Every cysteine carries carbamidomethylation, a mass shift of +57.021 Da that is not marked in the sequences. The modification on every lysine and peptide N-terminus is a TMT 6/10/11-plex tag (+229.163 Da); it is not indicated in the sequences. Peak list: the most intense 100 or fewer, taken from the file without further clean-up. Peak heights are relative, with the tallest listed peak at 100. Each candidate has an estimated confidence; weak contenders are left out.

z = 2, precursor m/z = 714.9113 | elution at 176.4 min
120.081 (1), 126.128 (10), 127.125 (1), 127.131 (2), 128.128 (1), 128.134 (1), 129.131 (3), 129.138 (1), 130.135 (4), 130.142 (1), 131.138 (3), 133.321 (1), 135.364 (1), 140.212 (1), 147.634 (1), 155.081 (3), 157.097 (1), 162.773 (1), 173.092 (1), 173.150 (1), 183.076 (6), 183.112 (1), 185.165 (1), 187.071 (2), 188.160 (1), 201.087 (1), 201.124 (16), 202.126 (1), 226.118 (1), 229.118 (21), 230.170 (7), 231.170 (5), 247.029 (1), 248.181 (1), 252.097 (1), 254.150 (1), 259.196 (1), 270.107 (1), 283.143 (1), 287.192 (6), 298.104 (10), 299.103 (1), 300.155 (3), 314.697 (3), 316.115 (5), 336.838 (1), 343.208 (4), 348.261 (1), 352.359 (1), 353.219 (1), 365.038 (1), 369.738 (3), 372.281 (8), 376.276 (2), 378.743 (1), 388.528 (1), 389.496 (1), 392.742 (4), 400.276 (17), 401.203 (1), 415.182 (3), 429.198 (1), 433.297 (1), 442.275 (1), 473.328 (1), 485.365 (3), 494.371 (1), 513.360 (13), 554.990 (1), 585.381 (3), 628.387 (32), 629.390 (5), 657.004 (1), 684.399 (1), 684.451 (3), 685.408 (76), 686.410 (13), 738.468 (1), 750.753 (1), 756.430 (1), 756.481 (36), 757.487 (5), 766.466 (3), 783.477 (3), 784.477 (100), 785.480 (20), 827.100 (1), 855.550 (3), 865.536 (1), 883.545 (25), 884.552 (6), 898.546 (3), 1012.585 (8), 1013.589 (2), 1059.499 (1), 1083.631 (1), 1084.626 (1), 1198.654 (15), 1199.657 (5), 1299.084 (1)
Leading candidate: GLIDGVVEADLV
Match probability: 99%
Mods: only the fixed ones | Chemical formula: C61[13C]4H110N13[15N]O21 | Error: +0.4 ppm | Share of listed intensity explained: 90% | Source protein: Heterogeneous nuclear ribonucleoprotein L (HNRNPL, P14866) | Protein positions: 108-119 | Species: Homo sapiens | Cleavage: one end was not made by the enzyme
Annotated peaks: 126.128 tag reporter | 127.125 tag reporter | 127.131 tag reporter | 128.128 tag reporter | 128.134 tag reporter | 129.131 tag reporter | 129.138 tag reporter | 130.135 tag reporter | 130.142 tag reporter | 131.138 tag reporter | 157.097 int. GV | 173.092 int. EA-28 | 183.076 int. EA-18 | 187.071 int. AD | 201.087 int. EA | 201.124 int. ID-28 | 202.126 int. ID-28 iso1 | 229.118 int. ID | 230.170 tag ion | 231.170 y2 | 259.196 a1 | 287.192 b1 | 298.104 int. EAD-18 | 300.155 int. VEA | 316.115 int. EAD | 372.281 a2 | 400.276 b2 | 415.182 int. VEAD | 429.198 int. EADL | 485.365 a3 | 513.360 b3 | 628.387 b4 | 629.390 b4 iso1 | 685.408 b5 | 686.410 b5 iso1 | 756.481 a6 | 757.487 a6 iso1 | 766.466 b6-18 | 784.477 b6 | 785.480 b6 iso1 | 855.550 a7 | 865.536 b7-18 | 883.545 b7 | 884.552 b7 iso1 | 1012.585 b8 | 1013.589 b8 iso1 | 1083.631 b9 | 1084.626 b9 iso1 | 1198.654 b10 | 1199.657 b10 iso1

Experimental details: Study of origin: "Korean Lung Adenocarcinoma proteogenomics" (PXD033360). The sample comes from Homo sapiens. Sample details: material: lung tissue; clinical group: never-smoker lung adenocarcinoma without EGFR or ALK alteration; extract: tryptic peptides, high-pH reversed-phase fraction, global proteome; fraction: 5. Digestion of the proteins employed trypsin. Precursors were fragmented using HCD; instrument: Q Exactive.